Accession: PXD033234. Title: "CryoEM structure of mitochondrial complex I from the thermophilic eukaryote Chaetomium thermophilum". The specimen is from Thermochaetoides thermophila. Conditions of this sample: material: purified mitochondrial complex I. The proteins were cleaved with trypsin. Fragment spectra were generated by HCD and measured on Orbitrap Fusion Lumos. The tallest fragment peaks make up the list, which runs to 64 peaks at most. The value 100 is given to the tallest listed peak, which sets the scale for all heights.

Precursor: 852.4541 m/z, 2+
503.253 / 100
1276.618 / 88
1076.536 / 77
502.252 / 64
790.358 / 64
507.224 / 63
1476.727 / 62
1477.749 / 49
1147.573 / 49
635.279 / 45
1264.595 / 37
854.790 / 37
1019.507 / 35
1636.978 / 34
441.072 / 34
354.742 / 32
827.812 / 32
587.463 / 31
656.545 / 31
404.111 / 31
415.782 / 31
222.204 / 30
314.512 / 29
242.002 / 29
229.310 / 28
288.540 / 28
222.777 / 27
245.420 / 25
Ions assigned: y(4) 507.224; y(5) 635.279; y(9) 1019.507; y(10) 1076.536; y(11) 1147.573; y(12) 1276.618; y(14) 1476.727
Top candidate: KVSIEAGSALIQAC[Carbamidomethyl]EK (very likely, 90%)
Modified residues: carbamidomethylation on C14; Theoretical neutral mass: 1702.8924 Da; Precursor mass error: +0.7 ppm; Share of listed intensity explained: 34%; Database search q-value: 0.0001; Species: Chaetomium thermophilum